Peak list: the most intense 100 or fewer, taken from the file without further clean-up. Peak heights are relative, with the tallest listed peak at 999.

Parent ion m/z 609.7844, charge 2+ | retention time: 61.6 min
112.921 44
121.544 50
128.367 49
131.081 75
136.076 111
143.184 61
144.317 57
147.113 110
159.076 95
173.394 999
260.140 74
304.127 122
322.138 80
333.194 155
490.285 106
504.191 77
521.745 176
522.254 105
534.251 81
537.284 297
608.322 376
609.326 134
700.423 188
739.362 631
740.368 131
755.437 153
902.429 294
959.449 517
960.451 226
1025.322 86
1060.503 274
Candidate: ASTGYMAGFWK (99%)
Chemical formula: C57H79N13O15S; Calculated mass: 1217.5539 Da; Taxon: Ferrimicrobium acidiphilum; Measured neutral mass: 1217.554 Da; Cleavage: one end was not made by the enzyme; Order taken from the database: A1-S2, M6-A7, G8-F9
Ion assignments: 147.113 (y1); 333.194 (y2); 537.284 (y4); 739.362 (y6); 902.429 (y7); 959.449 (y8); 1060.503 (y9); 159.076 (b2); 521.745 (y9-H2O++); 131.081 (a2); 136.076 (Imm-Y); 740.368 (y6 isotope); 960.451 (y8 isotope)

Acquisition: Taxonomy: Ferrimicrobium acidiphilum DSM 19497. Recorded for this sample: run type: fraction series; strain: DSM 19497; material: cells; fraction: basic reverse phase fraction 01. Proteins were cut into peptides with trypsin. The instrument was Orbitrap Fusion, and the fragmentation method was HCD.